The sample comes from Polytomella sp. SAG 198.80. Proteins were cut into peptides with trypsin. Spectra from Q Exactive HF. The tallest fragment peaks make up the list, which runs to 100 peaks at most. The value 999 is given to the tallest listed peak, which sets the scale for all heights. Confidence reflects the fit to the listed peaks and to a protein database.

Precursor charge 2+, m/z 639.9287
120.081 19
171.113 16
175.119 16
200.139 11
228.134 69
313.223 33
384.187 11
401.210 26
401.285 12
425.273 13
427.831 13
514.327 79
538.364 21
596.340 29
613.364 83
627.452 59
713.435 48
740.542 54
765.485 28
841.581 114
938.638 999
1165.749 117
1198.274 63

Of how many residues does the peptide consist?
It contains 12 residues.

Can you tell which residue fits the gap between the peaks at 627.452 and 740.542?
The gap equals 113.090 and corresponds to leucine or isoleucine (L/I), which has a residue mass of 113.084.

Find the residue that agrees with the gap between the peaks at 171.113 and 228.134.
The gap equals 57.021 and corresponds to glycine (G), which has a residue mass of 57.021.

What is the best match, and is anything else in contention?
IGGLPTLLLILR (prob. 0.99)

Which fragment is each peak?
- b2, 171.113
- y1, 175.119
- a3, 200.139
- b3, 228.134
- y3, 401.285
- LPTL internal, 425.273
- y5, 627.452
- y6, 740.542
- b8, 765.485
- y7, 841.581
- y8, 938.638
- y11, 1165.749

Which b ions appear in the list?
b2, b3 and b8.

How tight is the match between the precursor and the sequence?
Error -0.5 ppm vs. calculated m/z 639.9290.

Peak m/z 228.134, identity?
Ion b3 is the peak at m/z 228.134: the first 3 residues (IGG), charge 1+.